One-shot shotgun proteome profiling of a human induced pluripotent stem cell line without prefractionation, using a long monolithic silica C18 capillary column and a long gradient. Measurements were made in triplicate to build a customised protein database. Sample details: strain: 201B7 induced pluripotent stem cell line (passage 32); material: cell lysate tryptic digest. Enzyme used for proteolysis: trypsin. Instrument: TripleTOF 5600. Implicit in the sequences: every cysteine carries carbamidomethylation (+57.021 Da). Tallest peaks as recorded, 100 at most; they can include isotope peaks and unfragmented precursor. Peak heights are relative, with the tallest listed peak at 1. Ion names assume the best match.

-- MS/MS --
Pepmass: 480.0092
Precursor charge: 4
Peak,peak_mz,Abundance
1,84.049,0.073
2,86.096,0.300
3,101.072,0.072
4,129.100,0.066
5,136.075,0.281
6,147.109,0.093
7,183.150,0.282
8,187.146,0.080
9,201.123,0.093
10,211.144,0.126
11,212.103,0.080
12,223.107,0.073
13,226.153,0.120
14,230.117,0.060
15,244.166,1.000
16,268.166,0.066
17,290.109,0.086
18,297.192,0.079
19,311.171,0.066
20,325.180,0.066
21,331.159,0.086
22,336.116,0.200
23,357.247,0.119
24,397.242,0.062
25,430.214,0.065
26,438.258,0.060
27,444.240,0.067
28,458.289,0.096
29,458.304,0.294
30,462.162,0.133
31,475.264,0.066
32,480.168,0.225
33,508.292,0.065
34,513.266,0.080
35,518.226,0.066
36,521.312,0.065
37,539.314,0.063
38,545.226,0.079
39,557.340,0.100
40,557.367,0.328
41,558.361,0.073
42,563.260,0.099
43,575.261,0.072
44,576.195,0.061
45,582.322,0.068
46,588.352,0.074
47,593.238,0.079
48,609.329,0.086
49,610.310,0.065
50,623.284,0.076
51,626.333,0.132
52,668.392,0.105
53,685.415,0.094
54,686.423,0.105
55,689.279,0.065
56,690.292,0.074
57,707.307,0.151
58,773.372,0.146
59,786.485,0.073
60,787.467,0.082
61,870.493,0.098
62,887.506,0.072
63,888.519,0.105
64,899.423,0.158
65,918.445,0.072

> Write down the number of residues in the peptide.
The peptide is 19 residues long.

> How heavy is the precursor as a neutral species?
1916.008 Da, calculated as (m/z − 1.00728) × 4.

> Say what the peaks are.
244.166 = y2; 357.247 = y3; 458.304 = y4; 557.367 = y5; 685.415 = y6; 786.485 = y7; 887.506 = y8; 557.340 = y10²⁺; 707.307 = b8; 668.392 = y6-NH3; 870.493 = y8-NH3; 290.109 = b3-H2O; 462.162 = b5-H2O; 689.279 = b8-H2O; 899.423 = b10-H2O; 183.150 = int(PI-CO); 201.123 = int(VT); 211.144 = int(PI); 212.103 = int(GGP); 268.166 = int(GPI); 331.159 = int(TTQ); 86.096 = L/I immonium; 101.072 = Q immonium; 136.075 = Y immonium

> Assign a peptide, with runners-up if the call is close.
{"GSYGDLGGPIITTQVTIPK": "confident"}